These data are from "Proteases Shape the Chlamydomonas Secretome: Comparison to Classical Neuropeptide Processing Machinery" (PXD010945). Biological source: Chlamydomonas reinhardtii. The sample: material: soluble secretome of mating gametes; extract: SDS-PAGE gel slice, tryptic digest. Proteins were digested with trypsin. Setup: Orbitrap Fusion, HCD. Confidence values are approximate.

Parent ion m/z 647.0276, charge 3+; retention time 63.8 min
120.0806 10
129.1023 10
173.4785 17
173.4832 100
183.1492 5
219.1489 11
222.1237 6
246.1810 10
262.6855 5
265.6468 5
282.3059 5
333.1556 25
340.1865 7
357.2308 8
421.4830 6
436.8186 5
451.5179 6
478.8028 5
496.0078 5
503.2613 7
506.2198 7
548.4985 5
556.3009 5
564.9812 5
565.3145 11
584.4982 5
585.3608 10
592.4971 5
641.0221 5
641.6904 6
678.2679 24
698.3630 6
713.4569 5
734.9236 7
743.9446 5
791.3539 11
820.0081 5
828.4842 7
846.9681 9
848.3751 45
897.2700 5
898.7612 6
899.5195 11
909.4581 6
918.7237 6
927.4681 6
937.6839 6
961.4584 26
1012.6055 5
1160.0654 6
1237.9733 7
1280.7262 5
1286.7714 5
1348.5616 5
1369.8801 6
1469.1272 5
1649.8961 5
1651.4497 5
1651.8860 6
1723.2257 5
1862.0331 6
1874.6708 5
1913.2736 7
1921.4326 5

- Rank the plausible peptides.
  VFSHGAVQTIADKPIEVK
ID confidence: 99%

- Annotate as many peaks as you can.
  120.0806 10 imm F
129.1023 10 y_1-H2O
173.4785 17 ?
173.4832 100 ?
183.1492 5 ?
219.1489 11 a_2
222.1237 6 ?
246.1810 10 y_2
262.6855 5 ?
265.6468 5 ?
282.3059 5 ?
333.1556 25 ?
340.1865 7 int(PIE)
357.2308 8 y_6^2
421.4830 6 ?
436.8186 5 ?
451.5179 6 ?
478.8028 5 ?
496.0078 5 ?
503.2613 7 ?
506.2198 7 ?
548.4985 5 ?
556.3009 5 b_11^2
564.9812 5 y_16^3
565.3145 11 ?
584.4982 5 ?
585.3608 10 y_5
592.4971 5 ?
641.0221 5 prec-H2O^3
641.6904 6 ?
678.2679 24 ?
698.3630 6 b_7
713.4569 5 y_6
734.9236 7 y_14^2
743.9446 5 ?
791.3539 11 ?
820.0081 5 ?
828.4842 7 y_7
846.9681 9 y_16^2
848.3751 45 ?
897.2700 5 ?
898.7612 6 ?
899.5195 11 y_8
909.4581 6 b_9-H2O
918.7237 6 ?
927.4681 6 b_9
937.6839 6 ?
961.4584 26 ?
1012.6055 5 y_9
1160.0654 6 ?
1237.9733 7 ?
1280.7262 5 ?
1286.7714 5 ?
1348.5616 5 ?
1369.8801 6 ?
1469.1272 5 ?
1649.8961 5 ?
1651.4497 5 ?
1651.8860 6 ?
1723.2257 5 ?
1862.0331 6 ?
1874.6708 5 ?
1913.2736 7 ?
1921.4326 5 ?